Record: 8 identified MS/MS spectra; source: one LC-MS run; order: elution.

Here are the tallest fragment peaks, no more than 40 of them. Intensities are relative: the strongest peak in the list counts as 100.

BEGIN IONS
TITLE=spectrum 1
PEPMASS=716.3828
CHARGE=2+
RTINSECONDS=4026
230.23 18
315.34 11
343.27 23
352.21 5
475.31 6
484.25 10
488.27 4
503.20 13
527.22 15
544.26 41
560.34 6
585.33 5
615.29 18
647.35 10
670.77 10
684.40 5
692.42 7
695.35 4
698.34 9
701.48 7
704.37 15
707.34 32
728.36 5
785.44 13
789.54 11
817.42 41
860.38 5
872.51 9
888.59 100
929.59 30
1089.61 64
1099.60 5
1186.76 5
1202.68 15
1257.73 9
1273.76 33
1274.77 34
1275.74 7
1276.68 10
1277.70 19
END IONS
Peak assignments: 544.26 [y(6)] | 615.29 [y(7) +A] | 728.36 [y(8) +L] | 785.44 [y(9) +G] | 872.51 [y(10) +S] | 929.59 [y(11) +G] | 1089.61 [y(12) +C[Carbamidomethyl]] | 343.27 [b(1) +[TMT6plex]-L] | 503.20 [b(2) +C[Carbamidomethyl]] | 560.34 [b(3) +G] | 647.35 [b(4) +S] | 704.37 [b(5) +G] | 817.42 [b(6) +L] | 888.59 [b(7) +A] | 1099.60 [b(10) +PGG] | 1186.76 [b(11) +S] | 1257.73 [b(12) +A] | 527.22 [y(6)-NH3] | 315.34 [a(1)] | 475.31 [a(2)] | 789.54 [a(6)] | 707.34 [precursor-H2O(2+)]
Proposed peptide: [TMT6plex]-LC[Carbamidomethyl]GSGLAPGGSAR (99%)
Precursor error: +0.5 ppm; Explained intensity: 70%; Protein's organism: Paratrimastix pyriformis

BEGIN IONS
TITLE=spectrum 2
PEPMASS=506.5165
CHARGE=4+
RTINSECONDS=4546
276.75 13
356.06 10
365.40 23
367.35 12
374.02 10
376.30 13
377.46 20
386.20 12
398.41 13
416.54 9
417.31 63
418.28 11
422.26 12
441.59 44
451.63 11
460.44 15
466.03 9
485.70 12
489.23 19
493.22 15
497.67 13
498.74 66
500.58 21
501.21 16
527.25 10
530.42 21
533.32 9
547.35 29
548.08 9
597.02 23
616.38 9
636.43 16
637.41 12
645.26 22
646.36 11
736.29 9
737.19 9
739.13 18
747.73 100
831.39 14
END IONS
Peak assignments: 417.31 [y(4)] | 530.42 [y(5) +I] | 645.26 [y(6) +D] | 831.39 [y(7) +W] | 416.54 [y(7)(2+)] | 466.03 [y(8)(2+) +V] | 367.35 [b(1) +[TMT6plex]-H] | 276.75 [b(3)(2+) +AN] | 422.26 [b(5)(2+) +YQ] | 597.02 [b(8)(2+) +LHV] | 747.73 [b(10)(2+) +WD] | 498.74 [b(10)(3+)] | 418.28 [y(4) 13C] | 646.36 [y(6) 13C]
Proposed peptide: [TMT6plex]-HANYQLHVWDIGGQR (99%)
Precursor error: -0.9 ppm; Explained intensity: 49%; Protein's organism: Paratrimastix pyriformis

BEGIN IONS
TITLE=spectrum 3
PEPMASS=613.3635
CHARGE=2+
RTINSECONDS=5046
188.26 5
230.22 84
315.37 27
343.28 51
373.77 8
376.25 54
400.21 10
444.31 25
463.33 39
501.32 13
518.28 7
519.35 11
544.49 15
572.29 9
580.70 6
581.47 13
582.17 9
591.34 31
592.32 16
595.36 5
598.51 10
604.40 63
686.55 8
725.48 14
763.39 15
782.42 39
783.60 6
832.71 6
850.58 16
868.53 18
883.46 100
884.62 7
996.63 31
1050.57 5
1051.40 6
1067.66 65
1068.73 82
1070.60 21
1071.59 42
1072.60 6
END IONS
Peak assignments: 376.25 [y(1) +K[TMT6plex]] | 463.33 [y(2) +S] | 725.48 [y(4) +DF] | 782.42 [y(5) +G] | 883.46 [y(6) +T] | 343.28 [b(1) +[TMT6plex]-L] | 444.31 [b(2) +T] | 501.32 [b(3) +G] | 763.39 [b(5) +DF] | 850.58 [b(6) +S] | 315.37 [a(1)] | 604.40 [precursor-H2O(2+)] | 783.60 [y(5) 13C] | 884.62 [y(6) 13C]
Proposed peptide: [TMT6plex]-LTGDFSK[TMT6plex] (98%)
Precursor error: +0.4 ppm; Explained intensity: 47%; Protein's organism: Paratrimastix pyriformis

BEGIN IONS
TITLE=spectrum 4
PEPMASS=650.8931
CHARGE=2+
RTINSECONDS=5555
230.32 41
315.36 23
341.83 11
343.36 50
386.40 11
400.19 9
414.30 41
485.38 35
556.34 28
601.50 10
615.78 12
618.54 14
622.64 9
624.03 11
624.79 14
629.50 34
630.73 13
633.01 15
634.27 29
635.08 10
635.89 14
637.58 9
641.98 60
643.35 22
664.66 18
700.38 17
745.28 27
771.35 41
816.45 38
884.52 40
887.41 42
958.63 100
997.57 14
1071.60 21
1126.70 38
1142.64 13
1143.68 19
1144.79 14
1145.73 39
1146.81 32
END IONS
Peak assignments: 601.50 [y(5)] | 745.28 [y(7) +SG] | 816.45 [y(8) +A] | 887.41 [y(9) +A] | 958.63 [y(10) +A] | 343.36 [b(1) +[TMT6plex]-L] | 414.30 [b(2) +A] | 485.38 [b(3) +A] | 556.34 [b(4) +A] | 643.35 [b(5) +S] | 700.38 [b(6) +G] | 771.35 [b(7) +A] | 884.52 [b(8) +L] | 997.57 [b(9) +L] | 1126.70 [b(10) +E] | 400.19 [y(3)-NH3] | 315.36 [a(1)] | 386.40 [a(2)] | 641.98 [precursor-H2O(2+)]
Proposed peptide: [TMT6plex]-LAAASGALLER (99%)
Precursor error: +0.2 ppm; Explained intensity: 62%; Protein's organism: Paratrimastix pyriformis

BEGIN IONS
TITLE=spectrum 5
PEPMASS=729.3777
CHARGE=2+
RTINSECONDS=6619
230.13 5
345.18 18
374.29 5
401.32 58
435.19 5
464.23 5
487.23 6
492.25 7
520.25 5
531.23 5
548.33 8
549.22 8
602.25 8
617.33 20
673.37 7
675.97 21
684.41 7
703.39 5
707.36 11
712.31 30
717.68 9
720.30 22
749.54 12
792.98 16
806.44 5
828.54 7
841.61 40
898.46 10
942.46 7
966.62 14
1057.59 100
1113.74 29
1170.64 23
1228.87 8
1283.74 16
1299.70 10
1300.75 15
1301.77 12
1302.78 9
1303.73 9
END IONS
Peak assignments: 401.32 [y(3) +LLR] | 617.33 [y(5) +TD] | 966.62 [y(8) +GYE] | 1113.74 [y(9) +F] | 345.18 [b(1) +[TMT6plex]-D] | 492.25 [b(2) +F] | 549.22 [b(3) +G] | 712.31 [b(4) +Y] | 841.61 [b(5) +E] | 942.46 [b(6) +T] | 1057.59 [b(7) +D] | 1170.64 [b(8) +L] | 1283.74 [b(9) +L] | 548.33 [y(9)-H2O(2+)] | 531.23 [b(3)-H2O] | 464.23 [a(2)] | 684.41 [a(4)] | 720.30 [precursor-H2O(2+)]
Proposed peptide: [TMT6plex]-DFGYETDLLR (99%)
Precursor error: +0.5 ppm; Explained intensity: 68%; Protein's organism: Paratrimastix pyriformis

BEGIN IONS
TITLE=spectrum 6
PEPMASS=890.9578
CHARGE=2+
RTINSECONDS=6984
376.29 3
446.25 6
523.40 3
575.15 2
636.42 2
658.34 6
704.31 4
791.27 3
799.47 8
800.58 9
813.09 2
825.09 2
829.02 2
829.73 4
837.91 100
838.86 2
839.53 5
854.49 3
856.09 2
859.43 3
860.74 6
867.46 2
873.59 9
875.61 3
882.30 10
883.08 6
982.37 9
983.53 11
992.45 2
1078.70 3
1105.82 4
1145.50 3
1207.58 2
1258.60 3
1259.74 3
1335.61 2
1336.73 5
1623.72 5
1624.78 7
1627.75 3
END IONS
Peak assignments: 376.29 [y(1) +K[TMT6plex]] | 523.40 [y(2) +F] | 636.42 [y(3) +L] | 799.47 [y(4) +Y] | 1335.61 [y(8)] | 446.25 [b(2) +[TMT6plex]-TD] | 704.31 [b(4) +EE] | 867.46 [b(5) +Y] | 982.37 [b(6) +D] | 1145.50 [b(7) +Y] | 1258.60 [b(8) +L] | 882.30 [precursor-H2O(2+)]
Proposed peptide: [TMT6plex]-TDEEYDYLFK[TMT6plex] (99%)
Precursor error: +2.1 ppm; Explained intensity: 20%; Protein's organism: Paratrimastix pyriformis

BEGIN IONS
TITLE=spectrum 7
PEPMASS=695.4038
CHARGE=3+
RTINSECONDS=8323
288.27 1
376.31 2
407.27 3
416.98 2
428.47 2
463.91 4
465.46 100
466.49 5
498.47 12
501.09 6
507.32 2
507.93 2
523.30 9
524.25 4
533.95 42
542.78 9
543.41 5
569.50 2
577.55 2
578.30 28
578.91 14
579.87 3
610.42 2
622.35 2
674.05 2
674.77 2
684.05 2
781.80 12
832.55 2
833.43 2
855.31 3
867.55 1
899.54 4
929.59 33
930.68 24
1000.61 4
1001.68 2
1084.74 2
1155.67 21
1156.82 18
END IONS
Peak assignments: 376.31 [y(1) +K[TMT6plex]] | 523.30 [y(2) +F] | 622.35 [y(3) +V] | 832.55 [y(5) +PL] | 929.59 [y(6) +P] | 465.46 [y(6)(2+)] | 1000.61 [y(7) +A] | 507.32 [b(8)(2+)] | 1084.74 [b(9) +A] | 542.78 [b(9)(2+)] | 1155.67 [b(10) +A] | 578.30 [b(10)(2+)] | 781.80 [b(14)(2+)] | 498.47 [b(8)-H2O(2+)] | 533.95 [b(9)-H2O(2+)] | 524.25 [y(2) 13C] | 930.68 [y(6) 13C] | 1001.68 [y(7) 13C] | 1156.82 [b(10) 13C]
Proposed peptide: [TMT6plex]-VWPDGAASAAPPLVFK[TMT6plex] (99%)
Precursor error: +1.1 ppm; Explained intensity: 83%; Protein's organism: Paratrimastix pyriformis

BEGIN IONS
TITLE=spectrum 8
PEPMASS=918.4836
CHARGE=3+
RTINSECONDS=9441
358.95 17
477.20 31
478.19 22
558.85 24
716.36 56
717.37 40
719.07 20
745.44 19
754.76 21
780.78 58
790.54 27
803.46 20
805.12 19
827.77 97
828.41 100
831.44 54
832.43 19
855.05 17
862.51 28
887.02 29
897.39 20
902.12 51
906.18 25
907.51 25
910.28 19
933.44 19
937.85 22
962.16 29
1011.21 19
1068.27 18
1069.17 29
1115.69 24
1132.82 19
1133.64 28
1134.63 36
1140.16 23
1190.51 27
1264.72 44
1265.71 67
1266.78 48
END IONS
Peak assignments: 477.20 [y(2) +TK[TMT6plex]] | 716.36 [y(5) +PAA] | 358.95 [y(5)(2+)] | 831.44 [y(6) +D] | 745.44 [y(12)(2+)] | 933.44 [b(6)] | 1264.72 [b(9) +TVM] | 780.78 [b(12)(2+) +PVV] | 962.16 [b(15)(2+) +YEA] | 902.12 [y(15)-H2O(2+) or y(7)] | 1068.27 [b(17)(2+) or y(18)(2+)] | 832.43 [y(6) 13C]
Proposed peptide: [TMT6plex]-VC[Carbamidomethyl]ELAMTVMPVVYEADPAATK[TMT6plex] (90%)
Precursor error: +1.2 ppm; Explained intensity: 32%; Protein's organism: Paratrimastix pyriformis

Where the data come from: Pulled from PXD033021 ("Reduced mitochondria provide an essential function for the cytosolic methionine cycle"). Derived from Paratrimastix pyriformis. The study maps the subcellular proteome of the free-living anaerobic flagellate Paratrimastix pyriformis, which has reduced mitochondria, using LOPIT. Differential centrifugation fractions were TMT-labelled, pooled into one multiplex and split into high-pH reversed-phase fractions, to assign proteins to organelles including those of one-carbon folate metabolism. Conditions of this sample: material: cells; tmt channels: differential centrifugation subcellular fractions (LOPIT). Enzyme used for proteolysis: trypsin. Fragmentation: CID; instrument: Orbitrap Fusion. Fragment masses are of low resolution, good to about 0.5 m/z.